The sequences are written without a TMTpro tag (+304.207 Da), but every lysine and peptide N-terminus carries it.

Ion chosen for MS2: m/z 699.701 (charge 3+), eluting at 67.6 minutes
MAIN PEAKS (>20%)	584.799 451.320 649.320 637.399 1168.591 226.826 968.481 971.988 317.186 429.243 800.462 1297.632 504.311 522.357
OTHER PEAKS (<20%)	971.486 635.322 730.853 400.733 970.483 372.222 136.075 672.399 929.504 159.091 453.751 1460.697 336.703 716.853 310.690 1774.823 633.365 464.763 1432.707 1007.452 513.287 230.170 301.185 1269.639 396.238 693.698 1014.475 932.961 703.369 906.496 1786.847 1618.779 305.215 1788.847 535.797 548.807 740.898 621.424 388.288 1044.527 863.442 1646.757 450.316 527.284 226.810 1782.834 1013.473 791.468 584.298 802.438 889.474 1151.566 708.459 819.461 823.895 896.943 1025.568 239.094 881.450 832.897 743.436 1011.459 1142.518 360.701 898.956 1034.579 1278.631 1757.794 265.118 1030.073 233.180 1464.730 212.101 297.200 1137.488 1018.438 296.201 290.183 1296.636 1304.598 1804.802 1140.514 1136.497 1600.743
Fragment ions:
- 584.799: b8++
- 451.320: y1
- 649.320: b9++
- 637.399: y2
- 1168.591: b8
- 317.186: b3++
- 800.462: y3
- 1297.632: b9
- 730.853: b10++
- 400.733: y3++
- 136.075: imm. Y
- 929.504: y4
- 159.091: imm. W
- 453.751: b6++
- 1460.697: b10
- 310.690: y2-NH3++
- 633.365: b3
- 1432.707: a10
- 1269.639: a9
- 693.698: parent-H2O+++
- 703.369: b4-NH3
- 906.496: b6
- 1618.779: y11-H2O
- 305.215: cleaved tag
- 1044.527: y5
- 527.284: b7++
- 791.468: a5
- 802.438: b5-NH3
- 889.474: b6-NH3
- 1151.566: b8-NH3
- 819.461: b5
- 823.895: b11++
- 360.701: b4++
- 1278.631: y7
- 1464.730: y9
Putative peptide: RGDSVSFDEYWK, high, 99%
Modified residues: only the fixed ones
Molecular formula: C83[13C]14H143N19[15N]4O28
Calculated mass: 2096.0824 Da
Cleavages seen: 9 of 11
Observed mass: 2096.081 Da
Stretches of unproven order: R1-D3

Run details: Digestion protease: trypsin. The instrument used was Orbitrap Fusion Lumos.